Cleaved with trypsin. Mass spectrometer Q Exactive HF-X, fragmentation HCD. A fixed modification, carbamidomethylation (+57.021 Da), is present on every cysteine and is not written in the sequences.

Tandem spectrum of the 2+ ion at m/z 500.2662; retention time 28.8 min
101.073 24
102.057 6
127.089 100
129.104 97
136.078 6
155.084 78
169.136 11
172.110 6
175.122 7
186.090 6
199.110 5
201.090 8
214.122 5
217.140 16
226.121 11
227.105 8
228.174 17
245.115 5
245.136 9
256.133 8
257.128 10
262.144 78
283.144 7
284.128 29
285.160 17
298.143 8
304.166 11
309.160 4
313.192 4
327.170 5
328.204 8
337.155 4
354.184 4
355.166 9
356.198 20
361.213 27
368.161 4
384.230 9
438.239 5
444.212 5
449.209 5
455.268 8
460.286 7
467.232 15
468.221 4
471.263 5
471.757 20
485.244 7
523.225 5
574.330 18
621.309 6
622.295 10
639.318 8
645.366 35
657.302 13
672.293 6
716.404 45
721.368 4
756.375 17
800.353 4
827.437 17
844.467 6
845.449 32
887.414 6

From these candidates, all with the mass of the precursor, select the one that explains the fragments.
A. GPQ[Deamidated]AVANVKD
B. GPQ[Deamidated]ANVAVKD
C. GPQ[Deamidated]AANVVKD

Answer C: GPQ[Deamidated]AANVVKD.

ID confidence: 99%
Peak assignments:
m/z 262.144: y2
m/z 361.213: y3
m/z 460.286: y4
m/z 574.330: y5
m/z 645.366: y6
m/z 716.404: y7
m/z 845.449: y8
m/z 471.757: y9++
m/z 155.084: b2
m/z 284.128: b3
m/z 355.166: b4
m/z 639.318: b7
m/z 245.115: y2-NH3
m/z 827.437: y8-H2O
m/z 337.155: b4-H2O
m/z 523.225: b6-NH3
m/z 621.309: b7-H2O
m/z 622.295: b7-NH3
m/z 721.368: b8-NH3
m/z 127.089: a2
m/z 256.133: a3
m/z 327.170: a4
m/z 186.090: internal AN
m/z 199.110: internal PQ[Deamidated]-CO
m/z 201.090: internal Q[Deamidated]A
m/z 214.122: internal NV
m/z 227.105: internal PQ[Deamidated]
m/z 228.174: internal VK
m/z 257.128: internal AAN
m/z 285.160: internal ANV
m/z 298.143: internal PQ[Deamidated]A
m/z 313.192: internal NVV
m/z 356.198: internal AANV
m/z 384.230: internal ANVV